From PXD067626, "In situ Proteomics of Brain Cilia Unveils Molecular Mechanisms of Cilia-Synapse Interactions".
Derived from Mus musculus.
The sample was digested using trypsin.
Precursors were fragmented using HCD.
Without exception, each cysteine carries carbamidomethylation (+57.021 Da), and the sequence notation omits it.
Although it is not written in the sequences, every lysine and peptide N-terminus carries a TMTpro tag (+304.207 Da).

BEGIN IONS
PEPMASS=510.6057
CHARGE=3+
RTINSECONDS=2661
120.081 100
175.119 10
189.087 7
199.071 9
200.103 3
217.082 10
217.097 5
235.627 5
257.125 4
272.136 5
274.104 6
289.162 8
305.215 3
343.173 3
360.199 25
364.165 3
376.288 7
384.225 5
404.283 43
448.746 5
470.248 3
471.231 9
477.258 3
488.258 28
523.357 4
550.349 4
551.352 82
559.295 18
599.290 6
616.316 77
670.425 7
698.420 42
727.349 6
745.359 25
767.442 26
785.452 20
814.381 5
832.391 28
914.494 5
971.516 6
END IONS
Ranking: {"VFFSEGAQANR": "99%"}
Chemical formula: C62[13C]7H105N17[15N]2O20; Calculated mass: 1528.7959 Da; Cleavages seen: 10 of 10; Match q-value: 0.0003; Source protein: Methylcrotonoyl-CoA carboxylase subunit alpha, mitochondrial (Mccc1, Q99MR8); Position in protein: 693-703; Taxon: Mus musculus; Measured neutral mass: 1528.795 Da; Residues whose order the peaks leave open: none
Fragment annotation:
m/z 120.08: Imm-F
m/z 551.35: b2
m/z 616.32: y6
m/z 404.28: b1
m/z 698.42: b3
m/z 832.39: y8
m/z 488.26: y4
m/z 767.44: b4-H2O
m/z 745.36: y7
m/z 360.20: y3
m/z 785.45: b4
m/z 559.30: y5
m/z 175.12: y1
m/z 217.08: int. SE
m/z 199.07: int. SE-H2O
m/z 471.23: y4-NH3
m/z 289.16: y2
m/z 670.43: a3
m/z 376.29: a1
m/z 189.09: int. SE-CO
m/z 971.52: b6
m/z 727.35: y7-H2O
m/z 599.29: y6-NH3
m/z 274.10: int. SEG
m/z 914.49: b5
m/z 814.38: y8-H2O
m/z 272.14: y2-NH3
m/z 257.13: int. GAQ
m/z 523.36: a2
m/z 305.22: cleaved tag
m/z 470.25: y4-H2O
m/z 343.17: y3-NH3
m/z 200.10: int. AQ